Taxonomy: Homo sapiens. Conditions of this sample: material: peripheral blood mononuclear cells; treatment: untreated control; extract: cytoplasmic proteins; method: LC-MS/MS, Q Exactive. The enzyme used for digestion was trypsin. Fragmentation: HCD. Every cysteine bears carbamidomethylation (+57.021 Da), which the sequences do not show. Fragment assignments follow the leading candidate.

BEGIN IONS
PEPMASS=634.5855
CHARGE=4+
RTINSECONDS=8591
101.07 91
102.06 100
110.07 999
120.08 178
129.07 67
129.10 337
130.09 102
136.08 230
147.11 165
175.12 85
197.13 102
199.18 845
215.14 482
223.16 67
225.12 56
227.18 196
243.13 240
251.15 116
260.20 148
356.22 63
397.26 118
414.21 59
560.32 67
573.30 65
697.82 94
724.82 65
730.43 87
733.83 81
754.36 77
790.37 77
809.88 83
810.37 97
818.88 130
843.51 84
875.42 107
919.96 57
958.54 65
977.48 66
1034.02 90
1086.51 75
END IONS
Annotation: y1 +K at 147.11; y2 +L at 260.20; y3 +H at 397.26; y4 +Y at 560.32; y6 +GL at 730.43; y7 +L at 843.51; y8 +D at 958.54; y15++ at 919.96; y16++ +D at 977.48; y17++ +L at 1034.02; b2 +LI at 227.18; b3 +E at 356.22; y1-H2O at 129.10; y1-NH3 at 130.09; a2 at 199.18; IE-CO internal at 215.14; HL-CO internal at 223.16; IE-H2O internal at 225.12; IE internal at 243.13; HL internal at 251.15; RQE internal at 414.21; immonium Q at 101.07; immonium E at 102.06; immonium H at 110.07; immonium Y at 136.08
Proposed sequence: LIELLDSDRQEHQDLGLYHLK
Confidence in the match: 0.99
PTMs: none | Elemental formula: C112H179N31O36 | Mass error: -0.0 ppm | Protein: Baculoviral IAP repeat-containing protein 1 (NAIP, Q13075) | Organism: Homo sapiens | Stretches of unproven order: S7-Q13, G16-L17